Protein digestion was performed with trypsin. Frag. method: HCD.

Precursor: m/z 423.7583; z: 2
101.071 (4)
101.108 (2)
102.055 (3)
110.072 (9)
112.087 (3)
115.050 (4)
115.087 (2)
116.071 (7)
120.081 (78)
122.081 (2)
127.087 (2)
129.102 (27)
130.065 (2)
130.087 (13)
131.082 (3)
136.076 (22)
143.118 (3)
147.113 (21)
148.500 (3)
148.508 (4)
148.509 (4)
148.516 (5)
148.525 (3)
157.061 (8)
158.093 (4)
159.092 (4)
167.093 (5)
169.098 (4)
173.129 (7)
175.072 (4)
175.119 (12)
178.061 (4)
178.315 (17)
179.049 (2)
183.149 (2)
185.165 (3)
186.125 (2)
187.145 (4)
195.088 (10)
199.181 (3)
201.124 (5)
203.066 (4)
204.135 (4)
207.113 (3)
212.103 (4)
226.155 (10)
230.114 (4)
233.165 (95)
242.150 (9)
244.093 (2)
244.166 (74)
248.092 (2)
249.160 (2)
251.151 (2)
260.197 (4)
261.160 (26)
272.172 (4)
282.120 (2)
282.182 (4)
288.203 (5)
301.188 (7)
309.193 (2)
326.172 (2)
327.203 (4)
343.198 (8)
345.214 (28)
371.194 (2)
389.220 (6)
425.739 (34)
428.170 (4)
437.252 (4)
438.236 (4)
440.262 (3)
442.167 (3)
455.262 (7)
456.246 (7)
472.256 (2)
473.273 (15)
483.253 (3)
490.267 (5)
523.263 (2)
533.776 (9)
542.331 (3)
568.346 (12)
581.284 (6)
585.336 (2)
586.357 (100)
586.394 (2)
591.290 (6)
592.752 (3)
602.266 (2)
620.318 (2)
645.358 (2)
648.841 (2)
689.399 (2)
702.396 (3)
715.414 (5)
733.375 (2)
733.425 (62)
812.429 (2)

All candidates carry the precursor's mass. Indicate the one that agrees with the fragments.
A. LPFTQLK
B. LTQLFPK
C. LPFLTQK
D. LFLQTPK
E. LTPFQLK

Final answer: D, LFLQTPK. A count of matched b and y ions gives 3 for A, 4 for B, 2 for C, 7 for D and 3 for E.

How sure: very strong, 99%
Fragment matches: 147.113 is y1 +K, 244.166 is y2 +P, 345.214 is y3 +T, 473.273 is y4 +Q, 586.357 is y5 +L, 733.425 is y6 +F, 261.160 is b2 +LF, 129.102 is y1-H2O, 130.087 is y1-NH3, 226.155 is y2-H2O, 327.203 is y3-H2O, 455.262 is y4-H2O, 456.246 is y4-NH3, 568.346 is y5-H2O, 715.414 is y6-H2O, 585.336 is b5-H2O, 233.165 is a2, 212.103 is QT-H2O internal, 230.114 is QT internal, 242.150 is LQ internal, 343.198 is LQT internal, 389.220 is FLQ internal, 490.267 is FLQT internal, 101.071 is Imm-Q, 101.108 is Imm-K, 120.081 is Imm-F